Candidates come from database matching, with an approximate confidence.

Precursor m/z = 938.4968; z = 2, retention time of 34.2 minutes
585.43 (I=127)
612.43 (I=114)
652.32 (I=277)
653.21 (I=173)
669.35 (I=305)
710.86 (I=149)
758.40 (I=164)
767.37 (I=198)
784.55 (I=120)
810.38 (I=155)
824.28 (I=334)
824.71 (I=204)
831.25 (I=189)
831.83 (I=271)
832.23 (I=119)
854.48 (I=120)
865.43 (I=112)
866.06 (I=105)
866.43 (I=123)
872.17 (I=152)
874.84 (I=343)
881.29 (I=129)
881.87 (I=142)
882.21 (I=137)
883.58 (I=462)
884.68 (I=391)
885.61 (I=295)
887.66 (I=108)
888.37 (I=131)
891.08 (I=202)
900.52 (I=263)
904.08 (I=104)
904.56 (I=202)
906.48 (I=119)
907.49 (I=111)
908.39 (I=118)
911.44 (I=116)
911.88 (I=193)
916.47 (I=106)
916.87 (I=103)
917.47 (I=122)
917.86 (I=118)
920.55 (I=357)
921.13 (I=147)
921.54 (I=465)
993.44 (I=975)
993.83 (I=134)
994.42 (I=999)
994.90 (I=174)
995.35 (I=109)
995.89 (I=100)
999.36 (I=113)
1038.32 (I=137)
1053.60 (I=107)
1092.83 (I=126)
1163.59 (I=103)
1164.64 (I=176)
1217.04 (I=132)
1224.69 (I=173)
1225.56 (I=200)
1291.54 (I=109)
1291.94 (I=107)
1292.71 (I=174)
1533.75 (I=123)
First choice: TLKEIQAVPEDEGYRK - confident
Modified residues: none; Elemental formula: C82H134N22O28; Error: +2.8 ppm; Intensity explained: 23%; Cleavages seen: 7 of 15; Residues the ladder does not order: T1-K3, E4-I5, P9-E10, E12-K16
What each peak is:
ion	m/z
b5	585.43
y5	652.32
y6	767.37
b7	784.55
b8-H2O or b15^2	865.43
b8-NH3	866.43
b8	883.58
y8	993.44
y10	1163.59
b11	1224.69
y11	1291.54
y13	1533.75

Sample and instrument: Species: Arabidopsis thaliana. Conditions of this sample: strain: Col-0; material: seedlings; time: 12 days growth; extract: Strep-Tactin affinity purification of TST-AGO1 complexes. Digestion: trypsin. Run on Orbitrap Fusion, fragmented with CID. Fragment m/z values are accurate only to about 0.5.